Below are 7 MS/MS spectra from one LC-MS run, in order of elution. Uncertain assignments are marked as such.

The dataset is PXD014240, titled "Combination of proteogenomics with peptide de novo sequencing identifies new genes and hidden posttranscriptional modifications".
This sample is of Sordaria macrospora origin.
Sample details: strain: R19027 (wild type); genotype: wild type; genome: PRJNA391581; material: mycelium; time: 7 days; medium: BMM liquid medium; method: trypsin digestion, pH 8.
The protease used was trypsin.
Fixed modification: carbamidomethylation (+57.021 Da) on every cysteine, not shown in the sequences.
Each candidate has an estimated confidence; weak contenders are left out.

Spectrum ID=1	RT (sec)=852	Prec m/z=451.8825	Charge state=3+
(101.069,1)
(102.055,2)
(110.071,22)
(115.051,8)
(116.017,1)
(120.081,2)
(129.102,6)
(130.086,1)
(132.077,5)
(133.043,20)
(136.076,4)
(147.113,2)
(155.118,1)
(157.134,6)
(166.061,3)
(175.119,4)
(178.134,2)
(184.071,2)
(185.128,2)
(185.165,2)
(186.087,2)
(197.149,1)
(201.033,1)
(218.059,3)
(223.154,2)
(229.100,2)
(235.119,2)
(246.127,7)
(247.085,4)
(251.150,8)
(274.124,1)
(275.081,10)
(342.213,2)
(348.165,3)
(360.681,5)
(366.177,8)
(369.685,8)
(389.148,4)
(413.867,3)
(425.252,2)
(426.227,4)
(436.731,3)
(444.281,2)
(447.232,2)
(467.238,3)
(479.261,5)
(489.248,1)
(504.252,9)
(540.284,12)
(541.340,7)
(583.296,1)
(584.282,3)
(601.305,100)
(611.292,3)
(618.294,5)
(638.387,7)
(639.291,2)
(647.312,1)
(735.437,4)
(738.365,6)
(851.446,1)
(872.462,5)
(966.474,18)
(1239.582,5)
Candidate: GGCLDLHPGSGQR - 0.99
Error: +0.1 ppm | Bonds covered: 9 of 12
What each peak is:
- 601.305: y6
- 110.071: imm H
- 133.043: imm C(cam)
- 966.474: y9
- 540.284: y10++
- 275.081: b3
- 504.252: y5
- 115.051: b2
- 251.150: int. LH
- 369.685: y7++
- 366.177: int. DLH
- 246.127: int. CL-CO
- 738.365: y7
- 479.261: int. LDLH
- 360.681: y7-H2O++
- 1239.582: y11
- 389.148: int. CLD
- 175.119: y1
- 426.227: y8++
- 247.085: a3
- 611.292: y11-H2O++
- 218.059: int. GC
- 413.867: y11+++
- 584.282: y6-NH3
- 223.154: int. LH-CO
- 186.087: int. GQ
- 447.232: y4
- 235.119: int. HP
- 274.124: int. CL
- 583.296: y6-H2O
- 851.446: y8
Looks chimeric with: KAAAM[Oxidation]EPPPPSLK/3 at m/z 451.58, with y1 147.113, b4 342.213, y4 444.281, b5 489.248, b6 618.294, y6 638.387, y7 735.437

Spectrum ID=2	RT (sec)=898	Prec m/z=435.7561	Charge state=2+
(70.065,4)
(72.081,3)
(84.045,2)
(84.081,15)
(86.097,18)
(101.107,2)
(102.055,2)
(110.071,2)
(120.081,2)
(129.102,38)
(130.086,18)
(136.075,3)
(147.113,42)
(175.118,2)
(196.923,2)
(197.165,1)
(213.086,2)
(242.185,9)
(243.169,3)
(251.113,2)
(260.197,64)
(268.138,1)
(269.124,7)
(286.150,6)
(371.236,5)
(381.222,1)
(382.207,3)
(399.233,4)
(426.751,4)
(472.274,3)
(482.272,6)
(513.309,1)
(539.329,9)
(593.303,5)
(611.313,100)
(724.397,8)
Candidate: ERLPDIK - 0.50 or ERIPDLK - 0.50
What each peak is (top candidate):
- 611.313: b5
- 260.197: y2
- 147.113: y1
- 129.102: y1-H2O
- 130.086: y1-NH3
- 86.097: imm L/I
- 84.081: imm K-NH3
- 242.185: y2-H2O
- 724.397: b6
- 269.124: b2-NH3
- 286.150: b2
- 482.272: int. RLPD
- 593.303: b5-H2O
- 371.236: y6++
- 399.233: b3
- 426.751: parent-H2O++
- 70.065: imm P
- 243.169: y2-NH3
- 472.274: y4
- 382.207: b3-NH3
- 101.107: imm K
- 213.086: int. PD
- 84.045: imm E-H2O
- 102.055: a1
- 268.138: b2-H2O
- 381.222: b3-H2O

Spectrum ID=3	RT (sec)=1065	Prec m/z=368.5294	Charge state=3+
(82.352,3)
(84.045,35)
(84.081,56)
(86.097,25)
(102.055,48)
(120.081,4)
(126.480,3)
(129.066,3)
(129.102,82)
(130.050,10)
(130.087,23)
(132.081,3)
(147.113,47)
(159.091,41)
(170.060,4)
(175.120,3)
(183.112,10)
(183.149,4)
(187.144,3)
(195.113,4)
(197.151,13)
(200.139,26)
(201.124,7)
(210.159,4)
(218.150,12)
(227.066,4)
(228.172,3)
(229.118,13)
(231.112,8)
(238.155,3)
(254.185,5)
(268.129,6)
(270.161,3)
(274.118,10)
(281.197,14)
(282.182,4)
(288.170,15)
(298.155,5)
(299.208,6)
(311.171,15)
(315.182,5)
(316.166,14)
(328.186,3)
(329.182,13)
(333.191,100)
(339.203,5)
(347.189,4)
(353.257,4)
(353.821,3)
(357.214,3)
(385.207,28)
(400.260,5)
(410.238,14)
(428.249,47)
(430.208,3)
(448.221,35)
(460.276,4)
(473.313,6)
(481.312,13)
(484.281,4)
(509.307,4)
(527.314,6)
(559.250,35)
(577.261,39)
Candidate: AKVEVEDWK - 0.99
Error: +0.4 ppm | Bonds covered: 7 of 8
What each peak is:
- 333.191: y2
- 129.102: y1-H2O
- 84.081: imm K-NH3
- 102.055: imm E
- 147.113: y1
- 428.249: b4
- 159.091: imm W
- 577.261: y4
- 84.045: imm E-H2O
- 559.250: y4-H2O
- 448.221: y3
- 200.139: b2
- 130.087: y1-NH3
- 410.238: b4-H2O
- 281.197: b3-H2O
- 316.166: y2-NH3
- 229.118: int. VE
- 183.112: b2-NH3
- 201.124: int. VE-CO
- 527.314: b5
- 299.208: b3
- 315.182: y2-H2O
- 339.203: int. KVE-H2O
- 282.182: b3-NH3
- 509.307: b5-H2O
- 357.214: int. KVE
- 328.186: int. VEV
- 430.208: y3-H2O
- 228.172: int. KV

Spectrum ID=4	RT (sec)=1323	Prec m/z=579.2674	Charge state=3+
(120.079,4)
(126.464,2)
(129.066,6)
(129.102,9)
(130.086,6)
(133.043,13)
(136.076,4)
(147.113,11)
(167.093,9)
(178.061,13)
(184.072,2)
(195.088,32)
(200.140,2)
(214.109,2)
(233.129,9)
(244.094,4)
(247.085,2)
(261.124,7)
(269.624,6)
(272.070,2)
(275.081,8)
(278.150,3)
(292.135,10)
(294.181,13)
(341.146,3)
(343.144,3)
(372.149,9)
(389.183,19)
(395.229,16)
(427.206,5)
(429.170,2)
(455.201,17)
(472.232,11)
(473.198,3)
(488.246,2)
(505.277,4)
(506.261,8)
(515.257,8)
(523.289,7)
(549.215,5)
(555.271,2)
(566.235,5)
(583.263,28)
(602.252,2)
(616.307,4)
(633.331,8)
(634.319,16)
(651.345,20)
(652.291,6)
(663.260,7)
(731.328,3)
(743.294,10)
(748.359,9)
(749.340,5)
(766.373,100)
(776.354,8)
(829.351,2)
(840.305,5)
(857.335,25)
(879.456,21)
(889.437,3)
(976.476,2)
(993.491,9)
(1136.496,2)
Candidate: GHPYQCNIDQQTFK - 0.99
Error: +1.1 ppm | Bonds covered: 12 of 13
What each peak is:
- 766.373: y6
- 195.088: b2
- 583.263: b5
- 857.335: b7
- 879.456: y7
- 651.345: y5
- 389.183: int. PYQ
- 455.201: b4
- 395.229: y3
- 634.319: y5-NH3
- 294.181: y2
- 133.043: imm C(cam)
- 147.113: y1
- 292.135: b3
- 743.294: b6
- 167.093: a2
- 233.129: int. PY-CO
- 372.149: b6++
- 993.491: y8
- 748.359: y6-H2O
- 129.102: y1-H2O
- 506.261: y4-NH3
- 633.331: y5-H2O
- 275.081: int. CN
- 523.289: y4
- 261.124: int. PY
- 130.086: y1-NH3
- 840.305: b7-NH3
- 749.340: y6-NH3
- 549.215: int. PYQC
- 427.206: a4
- 566.235: b5-NH3
- 505.277: y4-H2O
- 136.076: imm Y
- 244.094: int. DQ
- 120.079: imm F
- 473.198: int. DQQT
- 976.476: y8-NH3
- 555.271: a5
- 247.085: int. CN-CO
- 429.170: b7++
- 1136.496: y9-NH3
- 488.246: y8-H2O++

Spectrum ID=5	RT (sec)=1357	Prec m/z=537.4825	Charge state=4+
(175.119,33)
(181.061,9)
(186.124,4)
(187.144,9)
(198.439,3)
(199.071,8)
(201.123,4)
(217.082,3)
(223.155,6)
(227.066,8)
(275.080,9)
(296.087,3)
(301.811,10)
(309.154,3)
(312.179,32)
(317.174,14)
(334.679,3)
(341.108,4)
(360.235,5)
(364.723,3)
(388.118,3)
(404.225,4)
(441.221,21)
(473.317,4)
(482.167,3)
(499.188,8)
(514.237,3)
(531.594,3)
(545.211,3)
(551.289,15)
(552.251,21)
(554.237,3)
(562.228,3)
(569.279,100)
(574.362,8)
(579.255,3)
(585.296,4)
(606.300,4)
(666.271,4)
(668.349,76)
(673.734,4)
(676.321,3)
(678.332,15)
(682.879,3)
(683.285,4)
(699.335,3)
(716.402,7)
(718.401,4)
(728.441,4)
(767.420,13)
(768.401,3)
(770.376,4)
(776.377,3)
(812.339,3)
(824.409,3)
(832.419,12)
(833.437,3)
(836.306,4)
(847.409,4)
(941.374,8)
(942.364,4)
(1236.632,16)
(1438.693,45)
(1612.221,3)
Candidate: EDNWREEM[Oxidation]CNVVQEHR - 0.90
Error: +2.4 ppm | Bonds covered: 6 of 15
What each peak is:
- 569.279: y4
- 668.349: y5
- 175.119: y1
- 312.179: y2
- 552.251: y4-NH3
- 441.221: y3
- 767.420: y6
- 275.080: int. CN
- 227.066: b2-H2O
- 941.374: b7-H2O
- 683.285: b5-H2O
- 341.108: b3-H2O
- 942.364: b7-NH3
- 217.082: a2
- 562.228: int. REEM[Oxidation]
- 812.339: b6-H2O
- 334.679: y5++

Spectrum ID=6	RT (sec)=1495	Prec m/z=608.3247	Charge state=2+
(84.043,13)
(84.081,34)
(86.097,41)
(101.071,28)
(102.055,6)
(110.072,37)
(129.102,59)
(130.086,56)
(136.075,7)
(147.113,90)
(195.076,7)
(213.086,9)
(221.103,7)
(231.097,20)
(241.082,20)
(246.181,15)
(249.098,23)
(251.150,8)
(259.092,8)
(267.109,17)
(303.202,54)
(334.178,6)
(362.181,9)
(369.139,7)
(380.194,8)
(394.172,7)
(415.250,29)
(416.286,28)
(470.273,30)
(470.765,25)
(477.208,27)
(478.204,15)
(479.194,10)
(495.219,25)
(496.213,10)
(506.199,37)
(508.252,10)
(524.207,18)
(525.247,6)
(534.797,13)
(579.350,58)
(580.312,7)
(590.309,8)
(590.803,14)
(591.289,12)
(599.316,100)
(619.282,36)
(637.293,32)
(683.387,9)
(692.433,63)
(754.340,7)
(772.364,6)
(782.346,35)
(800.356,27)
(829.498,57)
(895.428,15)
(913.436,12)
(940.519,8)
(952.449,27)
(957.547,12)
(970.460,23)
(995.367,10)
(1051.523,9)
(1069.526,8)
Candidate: EEQHLYIGVK - 0.99
Error: +4.4 ppm | Bonds covered: 8 of 9
What each peak is:
- 599.316: parent-H2O++
- 147.113: y1
- 692.433: y6
- 129.102: y1-H2O
- 579.350: y5
- 829.498: y7
- 130.086: y1-NH3
- 303.202: y3
- 86.097: imm L/I
- 110.072: imm H
- 506.199: b4-H2O
- 619.282: b5-H2O
- 782.346: b6-H2O
- 84.081: imm K-NH3
- 637.293: b5
- 415.250: y7++
- 101.071: imm Q
- 416.286: y4
- 952.449: b8-H2O
- 800.356: b6
- 470.765: y8-NH3++
- 970.460: b8
- 241.082: b2-H2O
- 231.097: a2
- 524.207: b4
- 246.181: y2
- 895.428: b7-H2O
- 84.043: imm E-H2O
- 534.797: y9-H2O++
- 913.436: b7
- 957.547: y8
- 496.213: a4
- 508.252: int. EQHL
- 1051.523: b9-H2O
- 259.092: b2
- 251.150: int. HL
- 940.519: y8-NH3
- 1069.526: b9
- 369.139: b3-H2O
- 136.075: imm Y
- 334.178: int. YIG
- 772.364: a6
- 102.055: a1

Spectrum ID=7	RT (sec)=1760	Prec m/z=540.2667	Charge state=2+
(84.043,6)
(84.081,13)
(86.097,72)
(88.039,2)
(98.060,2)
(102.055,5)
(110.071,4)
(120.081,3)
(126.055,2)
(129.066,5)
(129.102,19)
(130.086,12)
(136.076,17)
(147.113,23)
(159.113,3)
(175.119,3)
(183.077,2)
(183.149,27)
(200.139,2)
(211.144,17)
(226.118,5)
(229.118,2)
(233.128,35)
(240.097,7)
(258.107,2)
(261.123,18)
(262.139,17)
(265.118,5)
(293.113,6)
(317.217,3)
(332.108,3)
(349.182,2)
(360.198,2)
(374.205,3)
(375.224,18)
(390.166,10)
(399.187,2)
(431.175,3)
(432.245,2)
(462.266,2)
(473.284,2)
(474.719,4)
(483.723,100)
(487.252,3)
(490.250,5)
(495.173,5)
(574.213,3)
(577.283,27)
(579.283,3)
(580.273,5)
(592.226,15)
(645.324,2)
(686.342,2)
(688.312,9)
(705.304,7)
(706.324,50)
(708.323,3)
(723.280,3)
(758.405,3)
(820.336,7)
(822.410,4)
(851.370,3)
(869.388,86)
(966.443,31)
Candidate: LPYESDIDK - 0.99
Error: +0.5 ppm | Bonds covered: 8 of 8
What each peak is:
- 483.723: y8++
- 869.388: y7
- 86.097: imm L/I
- 706.324: y6
- 233.128: int. PY-CO
- 966.443: y8
- 577.283: y5
- 183.149: a2
- 147.113: y1
- 129.102: y1-H2O
- 375.224: y3
- 261.123: int. PY
- 262.139: y2
- 211.144: b2
- 136.076: imm Y
- 592.226: int. PYESD
- 84.081: imm K-NH3
- 130.086: y1-NH3
- 390.166: int. PYE
- 688.312: y6-H2O
- 705.304: b6
- 84.043: imm E-H2O
- 293.113: int. YE
- 495.173: int. YESD
- 490.250: y4
- 265.118: int. YE-CO
- 102.055: imm E
- 474.719: y8-H2O++
- 431.175: int. SDID
- 332.108: int. ESD
- 851.370: y7-H2O
- 374.205: b3
- 88.039: imm D
- 229.118: int. DI